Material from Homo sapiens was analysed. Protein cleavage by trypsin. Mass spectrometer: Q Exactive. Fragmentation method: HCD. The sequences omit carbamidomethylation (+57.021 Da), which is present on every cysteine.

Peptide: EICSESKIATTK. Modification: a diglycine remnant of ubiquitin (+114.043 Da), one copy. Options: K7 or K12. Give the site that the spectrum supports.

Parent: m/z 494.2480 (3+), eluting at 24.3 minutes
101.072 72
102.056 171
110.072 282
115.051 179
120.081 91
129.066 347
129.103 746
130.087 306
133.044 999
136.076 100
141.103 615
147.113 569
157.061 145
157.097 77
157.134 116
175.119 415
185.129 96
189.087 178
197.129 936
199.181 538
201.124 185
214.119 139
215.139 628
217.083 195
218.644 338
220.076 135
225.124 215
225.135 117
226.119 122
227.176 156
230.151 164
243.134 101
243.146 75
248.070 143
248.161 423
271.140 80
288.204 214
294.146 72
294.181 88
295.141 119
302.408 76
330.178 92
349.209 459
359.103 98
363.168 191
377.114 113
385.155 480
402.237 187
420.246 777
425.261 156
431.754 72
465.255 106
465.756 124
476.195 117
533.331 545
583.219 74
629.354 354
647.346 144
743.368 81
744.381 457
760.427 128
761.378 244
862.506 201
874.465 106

The modification is placed on K7, which gives EICSESK[GG]IATTK. Checked against y1 at 147.113, y4 at 420.246 and y5 at 533.331: K7 fits, no fit for K12.

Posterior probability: 99%
Annotated peaks:
m/z 102.056: a1
m/z 129.103: y1-H2O
m/z 130.087: y1-NH3
m/z 133.044: immonium C(cam)
m/z 147.113: y1
m/z 215.139: a2
m/z 225.124: b2-H2O
m/z 230.151: y2-H2O
m/z 243.134: b2
m/z 248.161: y2
m/z 349.209: y3
m/z 359.103: internal CSE-H2O
m/z 377.114: internal CSE
m/z 385.155: b3-H2O
m/z 402.237: y4-H2O
m/z 420.246: y4
m/z 431.754: y7^2
m/z 533.331: y5
m/z 862.506: y7